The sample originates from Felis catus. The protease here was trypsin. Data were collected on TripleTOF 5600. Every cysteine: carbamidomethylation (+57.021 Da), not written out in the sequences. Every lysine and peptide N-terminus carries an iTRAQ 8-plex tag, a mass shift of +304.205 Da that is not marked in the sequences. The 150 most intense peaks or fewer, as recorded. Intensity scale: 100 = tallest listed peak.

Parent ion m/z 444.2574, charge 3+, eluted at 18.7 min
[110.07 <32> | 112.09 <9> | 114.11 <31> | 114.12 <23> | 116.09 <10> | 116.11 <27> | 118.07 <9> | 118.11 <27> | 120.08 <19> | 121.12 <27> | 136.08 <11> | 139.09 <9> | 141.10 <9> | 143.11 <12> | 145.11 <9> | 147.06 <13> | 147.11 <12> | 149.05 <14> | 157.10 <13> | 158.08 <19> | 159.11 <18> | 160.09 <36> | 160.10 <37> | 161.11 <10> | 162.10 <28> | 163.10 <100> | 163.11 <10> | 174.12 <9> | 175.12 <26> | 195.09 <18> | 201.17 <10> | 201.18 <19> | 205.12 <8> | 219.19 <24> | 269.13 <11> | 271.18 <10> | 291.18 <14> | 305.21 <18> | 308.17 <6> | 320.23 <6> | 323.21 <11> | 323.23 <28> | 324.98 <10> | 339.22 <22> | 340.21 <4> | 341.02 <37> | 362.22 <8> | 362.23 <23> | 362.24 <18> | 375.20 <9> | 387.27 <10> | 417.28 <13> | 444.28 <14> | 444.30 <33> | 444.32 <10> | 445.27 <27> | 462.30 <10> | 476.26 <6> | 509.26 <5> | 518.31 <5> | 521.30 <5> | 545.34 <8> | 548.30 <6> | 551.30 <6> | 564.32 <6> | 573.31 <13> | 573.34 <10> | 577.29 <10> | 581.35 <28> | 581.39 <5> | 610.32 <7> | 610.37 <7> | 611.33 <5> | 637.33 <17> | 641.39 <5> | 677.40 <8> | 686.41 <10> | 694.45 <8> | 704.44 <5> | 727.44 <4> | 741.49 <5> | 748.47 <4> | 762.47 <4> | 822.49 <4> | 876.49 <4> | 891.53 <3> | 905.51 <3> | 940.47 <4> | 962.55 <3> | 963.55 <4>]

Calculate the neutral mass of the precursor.
1329.750 Da, calculated as (m/z − 1.00728) × 3.

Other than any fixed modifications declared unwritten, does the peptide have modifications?
Yes: oxidation on M2.

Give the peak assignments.
- y1 +R, 175.12
- y3 +VL, 387.27
- y5 +HG, 581.35
- y5²⁺, 291.18
- y6 +L, 694.45
- y7 +Q, 822.49
- b1 +G, 362.23
- b2 +M(ox), 509.26
- b3 +Q, 637.33
- y2-NH3, 271.18
- y5-NH3, 564.32
- y6-NH3, 677.40
- b2-CH4SO, 445.27
- b4-CH4SO, 686.41
- imm(H), 110.07
- imm(R-NH3), 112.09
- reporter ion, 114.11
- reporter ion, 114.12
- reporter ion, 116.11
- reporter ion, 118.11
- reporter ion, 121.12

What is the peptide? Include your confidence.
GM(ox)QLHGVLR
Chance of being right: 98%

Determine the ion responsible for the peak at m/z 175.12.
At m/z 175.12 the ion is y1, which denotes the last residue (R), charge 1+.

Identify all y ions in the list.
y1, y3, y5, y6 and y7.

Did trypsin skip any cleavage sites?
There are none.